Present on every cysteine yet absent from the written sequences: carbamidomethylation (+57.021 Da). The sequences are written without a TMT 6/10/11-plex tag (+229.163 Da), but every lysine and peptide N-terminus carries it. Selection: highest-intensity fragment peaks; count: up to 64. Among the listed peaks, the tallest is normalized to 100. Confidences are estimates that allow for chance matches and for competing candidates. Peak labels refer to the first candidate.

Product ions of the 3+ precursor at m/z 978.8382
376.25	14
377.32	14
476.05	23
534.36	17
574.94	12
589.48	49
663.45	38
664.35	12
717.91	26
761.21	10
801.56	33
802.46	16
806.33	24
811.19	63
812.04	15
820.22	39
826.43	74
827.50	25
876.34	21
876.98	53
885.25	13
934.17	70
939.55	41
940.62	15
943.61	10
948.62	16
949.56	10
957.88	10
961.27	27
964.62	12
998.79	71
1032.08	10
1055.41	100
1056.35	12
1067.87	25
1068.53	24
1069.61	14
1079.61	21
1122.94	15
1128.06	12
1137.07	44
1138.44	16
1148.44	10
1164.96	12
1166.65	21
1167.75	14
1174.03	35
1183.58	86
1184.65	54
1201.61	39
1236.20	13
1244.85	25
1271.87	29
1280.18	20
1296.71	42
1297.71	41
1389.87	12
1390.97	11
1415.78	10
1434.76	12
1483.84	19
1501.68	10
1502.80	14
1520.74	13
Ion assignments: 376.25 -> y1, 377.32 -> b1, 534.36 -> y3, 589.48 -> b3, 663.45 -> y4, 664.35 -> y4+i, 761.21 -> y11^2, 801.56 -> b5, 802.46 -> b5+i, 811.19 -> y12^2 or b12-H2O^2, 820.22 -> b12^2, 826.43 -> y5, 827.50 -> y5+i, 885.25 -> y13^2, 934.17 -> b14^2, 939.55 -> y6, 940.62 -> y6+i, 948.62 -> b6, 949.56 -> b6+i, 998.79 -> b15^2, 1055.41 -> b16^2, 1067.87 -> y16^2, 1068.53 -> y7, 1069.61 -> y7+i, 1079.61 -> b7, 1166.65 -> b8, 1167.75 -> b8+i, 1174.03 -> y18^2, 1183.58 -> y8, 1184.65 -> y8+i, 1244.85 -> b19^2, 1296.71 -> y9, 1297.71 -> y9+i, 1415.78 -> y10-H2O, 1501.68 -> b11, 1502.80 -> y11-H2O, 1520.74 -> y11
First choice: FVIPDFMSFTSHIDELYESAK [0.99]
Modified residues: only the fixed ones | Calculated mass: 2933.4927 Da | Precursor mass error: +0.0 ppm | Protein: Glutaminase kidney isoform, mitochondrial (Gls, D3Z7P3) | Protein positions: 224-244 | Neutral mass: 2933.493 Da

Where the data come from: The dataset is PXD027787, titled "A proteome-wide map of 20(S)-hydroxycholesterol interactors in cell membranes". Sample from Mus musculus. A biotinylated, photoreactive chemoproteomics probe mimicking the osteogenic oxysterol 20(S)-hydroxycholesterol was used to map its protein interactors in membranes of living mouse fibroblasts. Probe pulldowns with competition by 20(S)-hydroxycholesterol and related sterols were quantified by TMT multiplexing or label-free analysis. Recorded for this sample: strain: NIH3T3; material: cell lysate; extract: biotinylated 20(S)-hydroxycholesterol probe pulldown; method: TMT6plex labelling, real-time search. The enzyme used for digestion was trypsin. Fragmentation was done with CID. The fragment scans are low resolution (about ±0.5 m/z).